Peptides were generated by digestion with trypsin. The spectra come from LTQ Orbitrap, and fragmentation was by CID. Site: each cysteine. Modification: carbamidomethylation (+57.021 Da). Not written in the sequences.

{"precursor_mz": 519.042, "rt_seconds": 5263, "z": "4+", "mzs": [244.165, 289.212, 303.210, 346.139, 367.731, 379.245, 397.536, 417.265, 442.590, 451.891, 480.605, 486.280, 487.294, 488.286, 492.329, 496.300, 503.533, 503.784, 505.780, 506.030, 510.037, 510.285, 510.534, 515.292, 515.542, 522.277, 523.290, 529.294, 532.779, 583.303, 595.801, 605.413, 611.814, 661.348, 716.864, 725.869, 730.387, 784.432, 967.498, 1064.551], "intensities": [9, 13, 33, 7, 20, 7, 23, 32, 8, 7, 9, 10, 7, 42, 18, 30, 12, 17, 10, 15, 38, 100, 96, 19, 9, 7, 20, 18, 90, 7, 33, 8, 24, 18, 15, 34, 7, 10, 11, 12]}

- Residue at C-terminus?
  Lysine, K.

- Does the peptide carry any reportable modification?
  The answer is no.

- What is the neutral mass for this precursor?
  The value is 2072.139 Da, the product of (m/z − 1.00728) and 4.

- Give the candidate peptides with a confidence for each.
  KLHIIEVGTPPTGNQPFPK [near certain]

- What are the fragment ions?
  {"244.17": "y2", "488.29": "y4", "730.39": "y6", "379.25": "b3", "492.33": "b4", "605.41": "b5", "303.21": "b5++", "367.73": "b6++", "417.27": "b7++", "496.30": "b9++", "529.29": "b15+++", "967.50": "y9-H2O", "1064.55": "y10-H2O", "532.78": "y10-H2O++", "583.30": "y11-H2O++", "611.81": "y12-H2O++", "661.35": "y13-H2O++", "725.87": "y14-H2O++", "487.29": "b9-H2O++", "784.43": "b15-H2O++"}

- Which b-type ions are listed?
  b3, b4, b5, b6, b7, b9 and b15.